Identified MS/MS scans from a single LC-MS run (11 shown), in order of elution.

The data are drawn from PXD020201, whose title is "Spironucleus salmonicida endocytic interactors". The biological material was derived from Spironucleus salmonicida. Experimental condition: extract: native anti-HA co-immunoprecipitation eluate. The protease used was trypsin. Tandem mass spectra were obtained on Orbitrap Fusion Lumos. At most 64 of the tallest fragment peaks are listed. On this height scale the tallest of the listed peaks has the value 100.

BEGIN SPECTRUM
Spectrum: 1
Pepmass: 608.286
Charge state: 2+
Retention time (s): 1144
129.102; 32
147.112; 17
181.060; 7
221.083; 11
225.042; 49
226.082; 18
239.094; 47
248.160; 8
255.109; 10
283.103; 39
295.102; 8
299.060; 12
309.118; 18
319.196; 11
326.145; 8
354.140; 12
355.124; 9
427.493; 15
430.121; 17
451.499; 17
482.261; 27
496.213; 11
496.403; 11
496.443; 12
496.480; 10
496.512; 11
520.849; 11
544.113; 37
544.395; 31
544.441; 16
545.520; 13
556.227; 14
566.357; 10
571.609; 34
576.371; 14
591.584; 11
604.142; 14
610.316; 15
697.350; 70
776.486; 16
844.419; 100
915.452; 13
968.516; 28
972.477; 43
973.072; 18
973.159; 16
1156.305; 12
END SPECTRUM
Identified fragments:
147.112 y1 +K
248.160 y2 +T
319.196 y3 +A
482.261 y4 +Y
610.316 y5 +Q
697.350 y6 +S
844.419 y7 +F
915.452 y8 +A
972.477 y9 +G
129.102 y1-H2O
226.082 b2-H2O
283.103 b3-H2O
354.140 b4-H2O
355.124 b4-NH3
Sequence: ENGAFSQYATK (prob. 99%)
Intensity explained: 42%
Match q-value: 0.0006
Stretches of unproven order: E1-N2

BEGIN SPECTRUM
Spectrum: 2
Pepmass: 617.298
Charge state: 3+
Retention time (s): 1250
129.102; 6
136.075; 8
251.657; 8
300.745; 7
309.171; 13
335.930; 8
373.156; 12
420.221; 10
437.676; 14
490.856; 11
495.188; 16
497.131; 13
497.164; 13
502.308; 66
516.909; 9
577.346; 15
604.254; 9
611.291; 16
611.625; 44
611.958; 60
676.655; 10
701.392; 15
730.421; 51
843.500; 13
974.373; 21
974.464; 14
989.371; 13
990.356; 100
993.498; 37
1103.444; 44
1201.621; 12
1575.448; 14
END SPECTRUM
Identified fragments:
502.308 y4
251.657 y4 2+
309.171 y5 2+ +D
730.421 y6 +I
843.500 y7 +L
1201.621 y10 +NED
495.188 b4-NH3
373.156 b6-H2O 2+
437.676 b7-H2O 2+
989.371 b8-H2O
990.356 b8-NH3
1103.444 b9-NH3
611.291 precursor-H2O 3+
611.625 precursor-NH3 3+
136.075 imm. Y
611.958 precursor-NH3 3+ isotope
Sequence: QGYYHNEDLIDAKQR (prob. 90%)
Intensity explained: 70%
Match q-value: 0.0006
Stretches of unproven order: Q1-H5, N6-D8, A12-R15

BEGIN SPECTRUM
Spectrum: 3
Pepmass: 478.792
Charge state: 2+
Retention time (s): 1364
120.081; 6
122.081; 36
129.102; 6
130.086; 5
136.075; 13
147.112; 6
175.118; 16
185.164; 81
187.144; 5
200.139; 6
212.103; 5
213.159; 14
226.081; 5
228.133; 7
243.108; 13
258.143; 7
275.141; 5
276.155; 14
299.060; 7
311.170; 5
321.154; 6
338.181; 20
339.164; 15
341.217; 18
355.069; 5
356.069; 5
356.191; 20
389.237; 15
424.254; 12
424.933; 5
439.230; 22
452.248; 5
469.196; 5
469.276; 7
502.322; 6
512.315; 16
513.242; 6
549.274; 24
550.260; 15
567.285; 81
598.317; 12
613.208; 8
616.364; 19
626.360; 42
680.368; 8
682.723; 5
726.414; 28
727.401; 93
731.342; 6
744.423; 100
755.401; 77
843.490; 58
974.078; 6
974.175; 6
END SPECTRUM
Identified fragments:
147.112 y1 +K
276.155 y2 +E
389.237 y3 +L
502.322 y4 +L
616.364 y5 +N
744.423 y6 +Q
843.490 y7 +V
213.159 b2 +IV
341.217 b3 +Q
129.102 y1-H2O
130.086 y1-NH3
258.143 y2-H2O
726.414 y6-H2O
727.401 y6-NH3
185.164 a2
200.139 int. VQ-CO
228.133 int. VQ
243.108 int. QN
356.191 int. QNL
469.276 int. QNLL
Sequence: IVQNLLEK (prob. 99%)
Intensity explained: 50%
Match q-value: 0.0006
Stretches of unproven order: none

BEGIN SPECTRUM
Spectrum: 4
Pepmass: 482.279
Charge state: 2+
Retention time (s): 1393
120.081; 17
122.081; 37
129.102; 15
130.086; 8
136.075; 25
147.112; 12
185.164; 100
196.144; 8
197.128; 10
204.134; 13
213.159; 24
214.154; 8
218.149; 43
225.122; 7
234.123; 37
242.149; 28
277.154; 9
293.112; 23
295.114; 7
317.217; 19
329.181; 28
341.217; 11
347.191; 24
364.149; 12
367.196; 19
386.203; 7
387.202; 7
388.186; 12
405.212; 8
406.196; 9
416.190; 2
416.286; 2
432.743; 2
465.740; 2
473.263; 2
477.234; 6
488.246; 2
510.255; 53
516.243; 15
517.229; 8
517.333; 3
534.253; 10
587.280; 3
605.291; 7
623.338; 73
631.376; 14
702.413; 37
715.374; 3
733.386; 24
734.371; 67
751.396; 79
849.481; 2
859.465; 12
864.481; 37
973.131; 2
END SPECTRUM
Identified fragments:
147.112 y1 +K
218.149 y2 +A
347.191 y3 +E
510.255 y4 +Y
623.338 y5 +L
751.396 y6 +Q
864.481 y7 +L
432.743 y7 2+
213.159 b2 +VL
341.217 b3 +Q
129.102 y1-H2O
130.086 y1-NH3
329.181 y3-H2O
733.386 y6-H2O
734.371 y6-NH3
367.196 y6-H2O 2+
185.164 a2
214.154 int. LQ-CO
242.149 int. LQ
277.154 int. LY
293.112 int. YE
364.149 int. YEA
388.186 int. LYE-H2O
405.212 int. QLY
406.196 int. LYE
477.234 int. LYEA
534.253 int. QLYE
136.075 imm. Y
Sequence: VLQLYEAK (prob. 99%)
Intensity explained: 73%
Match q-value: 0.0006
Stretches of unproven order: none
Probable co-eluting peptide: NFANTVIGK (2+), giving y2 204.134, y3 317.217, y4 416.286, y5 517.333, y6 631.376, y7 702.413, y8 849.481

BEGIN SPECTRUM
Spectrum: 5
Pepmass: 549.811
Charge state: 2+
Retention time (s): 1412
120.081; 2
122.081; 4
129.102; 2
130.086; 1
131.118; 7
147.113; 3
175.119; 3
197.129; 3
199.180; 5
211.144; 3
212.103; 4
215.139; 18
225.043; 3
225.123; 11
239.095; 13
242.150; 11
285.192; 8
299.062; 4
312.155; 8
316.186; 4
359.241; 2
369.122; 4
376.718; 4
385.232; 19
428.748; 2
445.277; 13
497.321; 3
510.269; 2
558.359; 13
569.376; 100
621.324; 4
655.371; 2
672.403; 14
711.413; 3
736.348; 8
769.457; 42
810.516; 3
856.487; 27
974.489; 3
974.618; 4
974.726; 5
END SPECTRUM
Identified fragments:
147.113 y1 +K
445.277 y4 +GQI
558.359 y5 +L
672.403 y6 +N
769.457 y7 +P
385.232 y7 2+
856.487 y8 +S
428.748 y8 2+
129.102 y1-H2O
130.086 y1-NH3
655.371 y6-NH3
376.718 y7-NH3 2+
225.123 b2-H2O
312.155 b3-H2O
215.139 a2
212.103 int. PN
242.150 int. QI
510.269 int. PNLGQ
Sequence: ELSPNLGQIK (prob. 99%)
Intensity explained: 50%
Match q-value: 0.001
Stretches of unproven order: E1-L2, G7-I9

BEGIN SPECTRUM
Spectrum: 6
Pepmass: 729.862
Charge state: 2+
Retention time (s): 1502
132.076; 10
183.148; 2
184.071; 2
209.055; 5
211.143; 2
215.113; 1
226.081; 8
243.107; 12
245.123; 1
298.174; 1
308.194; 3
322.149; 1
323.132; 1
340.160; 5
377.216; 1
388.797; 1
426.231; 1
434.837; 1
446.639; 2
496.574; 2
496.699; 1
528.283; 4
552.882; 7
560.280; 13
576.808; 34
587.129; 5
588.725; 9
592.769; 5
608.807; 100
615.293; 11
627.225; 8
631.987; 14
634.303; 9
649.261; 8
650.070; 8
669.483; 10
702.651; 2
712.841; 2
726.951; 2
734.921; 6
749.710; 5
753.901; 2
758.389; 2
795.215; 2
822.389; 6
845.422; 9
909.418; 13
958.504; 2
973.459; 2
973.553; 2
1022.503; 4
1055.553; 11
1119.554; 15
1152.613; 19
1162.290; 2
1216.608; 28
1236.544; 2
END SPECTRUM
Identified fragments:
822.389 y7
909.418 y8 +S
1022.503 y9 +L
1119.554 y10 +P
560.280 y10 2+
1216.608 y11 +P
608.807 y11 2+
243.107 b2 +NQ
340.160 b3 +P
245.123 y2-NH3
758.389 y7-CH4SO
845.422 y8-CH4SO
958.504 y9-CH4SO
1055.553 y10-CH4SO
528.283 y10-CH4SO 2+
1152.613 y11-CH4SO
576.808 y11-CH4SO 2+
226.081 b2-NH3
322.149 b3-H2O
323.132 b3-NH3
215.113 a2
183.148 int. PL-CO
211.143 int. PL
298.174 int. PLS
308.194 int. PPL
426.231 int. PLSGA
Sequence: NQPPLSGAVM[+15.9949]WSR (prob. 90%)
Intensity explained: 67%
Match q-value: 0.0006
Stretches of unproven order: N1-Q2, G7-R13

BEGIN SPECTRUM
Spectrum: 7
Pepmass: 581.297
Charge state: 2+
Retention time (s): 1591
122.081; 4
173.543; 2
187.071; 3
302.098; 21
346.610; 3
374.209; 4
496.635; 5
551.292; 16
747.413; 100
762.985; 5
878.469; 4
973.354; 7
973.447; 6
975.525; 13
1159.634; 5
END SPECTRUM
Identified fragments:
551.292 y5
747.413 y7 +PV
374.209 y7 2+
975.525 y9 +DL
187.071 b2 +GE
302.098 b3 +D
Sequence: GEDLPVSAFAR (prob. 90%)
Intensity explained: 80%
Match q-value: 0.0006
Stretches of unproven order: G1-E2, P5-V6, S7-R11

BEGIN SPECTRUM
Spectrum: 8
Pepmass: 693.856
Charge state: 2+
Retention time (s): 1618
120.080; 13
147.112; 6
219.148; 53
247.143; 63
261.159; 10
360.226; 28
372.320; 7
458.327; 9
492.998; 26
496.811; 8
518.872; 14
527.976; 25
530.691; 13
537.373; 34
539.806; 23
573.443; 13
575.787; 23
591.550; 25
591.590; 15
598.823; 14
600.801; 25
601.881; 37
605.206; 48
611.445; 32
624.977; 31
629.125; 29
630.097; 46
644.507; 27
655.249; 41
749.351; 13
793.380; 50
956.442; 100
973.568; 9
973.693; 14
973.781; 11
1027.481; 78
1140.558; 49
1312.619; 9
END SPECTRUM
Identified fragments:
793.380 y6
956.442 y7 +Y
1027.481 y8 +A
1140.558 y9 +L
247.143 b2 +VF
360.226 b3 +L
219.148 a2
261.159 int. FL
120.080 imm. F
Sequence: VFLAYTPEYQR (prob. 90%)
Intensity explained: 41%
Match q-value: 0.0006
Stretches of unproven order: V1-F2, T6-R11

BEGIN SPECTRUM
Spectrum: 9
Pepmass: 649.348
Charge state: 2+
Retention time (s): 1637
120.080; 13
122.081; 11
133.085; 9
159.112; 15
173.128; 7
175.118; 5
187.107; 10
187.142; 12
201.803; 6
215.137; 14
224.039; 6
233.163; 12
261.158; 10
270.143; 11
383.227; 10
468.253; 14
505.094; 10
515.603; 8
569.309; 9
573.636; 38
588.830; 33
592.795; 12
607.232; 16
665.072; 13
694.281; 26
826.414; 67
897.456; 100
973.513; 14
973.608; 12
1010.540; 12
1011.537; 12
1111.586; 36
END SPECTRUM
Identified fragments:
175.118 y1 +R
826.414 y6
897.456 y7 +A
1010.540 y8 +L
1111.586 y9 +T
187.107 b2 +SV
270.143 b3-H2O
383.227 b4-H2O
159.112 a2
187.142 int. TL-CO
215.137 int. TL
120.080 imm. F
1011.537 y8 isotope
Sequence: SVTLAYNQFVR (prob. 99%)
Intensity explained: 54%
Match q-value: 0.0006
Stretches of unproven order: S1-V2, Y6-V10

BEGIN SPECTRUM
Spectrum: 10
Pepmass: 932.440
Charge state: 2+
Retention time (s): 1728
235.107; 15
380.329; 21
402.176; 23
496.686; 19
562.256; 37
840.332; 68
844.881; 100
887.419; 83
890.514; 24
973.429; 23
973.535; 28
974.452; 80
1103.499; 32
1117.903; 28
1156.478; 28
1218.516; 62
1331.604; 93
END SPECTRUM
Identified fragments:
562.256 y5
887.419 y8 +PLD
974.452 y9 +S
1103.499 y10 +E
1218.516 y11 +D
1331.604 y12 +L
402.176 b4-H2O
235.107 int. SF
Sequence: GQSFILDESPLDGDNTR (prob. 90%)
Intensity explained: 56%
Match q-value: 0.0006
Stretches of unproven order: G1-I5, P10-D12, G13-R17

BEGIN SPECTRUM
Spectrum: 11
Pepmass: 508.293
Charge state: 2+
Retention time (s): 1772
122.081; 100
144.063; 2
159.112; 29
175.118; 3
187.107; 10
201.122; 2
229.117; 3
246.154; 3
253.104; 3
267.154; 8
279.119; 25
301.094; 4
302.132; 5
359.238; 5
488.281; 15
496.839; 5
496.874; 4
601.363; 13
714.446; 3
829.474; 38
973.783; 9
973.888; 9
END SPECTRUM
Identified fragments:
175.118 y1 +R
246.154 y2 +A
359.238 y3 +I
488.281 y4 +E
601.363 y5 +L
714.446 y6 +L
829.474 y7 +D
187.107 b2 +SV
302.132 b3 +D
159.112 a2
201.122 int. DL-CO
229.117 int. DL
Sequence: SVDLLEIAR (prob. 99%)
Intensity explained: 43%
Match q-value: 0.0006
Stretches of unproven order: S1-V2